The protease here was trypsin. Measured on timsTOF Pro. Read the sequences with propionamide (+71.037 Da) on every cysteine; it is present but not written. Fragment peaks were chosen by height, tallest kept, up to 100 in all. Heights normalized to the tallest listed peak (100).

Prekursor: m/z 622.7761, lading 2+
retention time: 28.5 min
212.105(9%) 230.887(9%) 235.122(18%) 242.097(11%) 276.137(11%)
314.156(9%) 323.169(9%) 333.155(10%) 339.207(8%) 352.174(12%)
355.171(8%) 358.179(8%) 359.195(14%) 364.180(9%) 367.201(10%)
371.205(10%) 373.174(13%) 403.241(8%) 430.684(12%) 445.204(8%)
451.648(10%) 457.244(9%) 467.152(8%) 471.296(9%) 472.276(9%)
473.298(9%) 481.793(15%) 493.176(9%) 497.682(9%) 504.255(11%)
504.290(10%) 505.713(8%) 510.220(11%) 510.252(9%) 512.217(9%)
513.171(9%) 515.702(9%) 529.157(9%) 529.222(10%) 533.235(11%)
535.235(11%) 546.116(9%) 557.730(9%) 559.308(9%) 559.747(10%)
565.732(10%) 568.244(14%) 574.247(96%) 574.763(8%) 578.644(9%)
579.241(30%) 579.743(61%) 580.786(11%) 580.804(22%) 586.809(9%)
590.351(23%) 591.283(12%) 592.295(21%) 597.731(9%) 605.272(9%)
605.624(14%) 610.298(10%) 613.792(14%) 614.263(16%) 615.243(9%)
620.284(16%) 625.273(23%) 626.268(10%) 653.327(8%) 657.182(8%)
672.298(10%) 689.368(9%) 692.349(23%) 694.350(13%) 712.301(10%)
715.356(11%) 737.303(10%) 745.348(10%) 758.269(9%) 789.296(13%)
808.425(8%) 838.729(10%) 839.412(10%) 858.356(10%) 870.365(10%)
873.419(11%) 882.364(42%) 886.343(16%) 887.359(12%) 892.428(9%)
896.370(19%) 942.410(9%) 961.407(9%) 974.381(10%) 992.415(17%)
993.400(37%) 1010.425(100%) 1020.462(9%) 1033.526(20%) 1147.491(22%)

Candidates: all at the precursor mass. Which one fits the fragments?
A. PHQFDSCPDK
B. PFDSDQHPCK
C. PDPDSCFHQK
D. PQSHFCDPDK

Answer: A
Matched b and y ions by option: 12 for A, 2 for B, 3 for C and 5 for D.

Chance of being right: 99%
Labelled peaks: 235.122 [b2], 359.195 [y3], 505.713 [y8^2], 510.252 [b4], 533.235 [y4], 565.732 [y9-NH3^2], 574.247 [y9^2], 614.263 [parent-NH3^2], 625.273 [b5], 712.301 [b6], 858.356 [a7], 882.364 [y7], 886.343 [b7], 992.415 [y8-H2O], 993.400 [y8-NH3], 1010.425 [y8], 1147.491 [y9]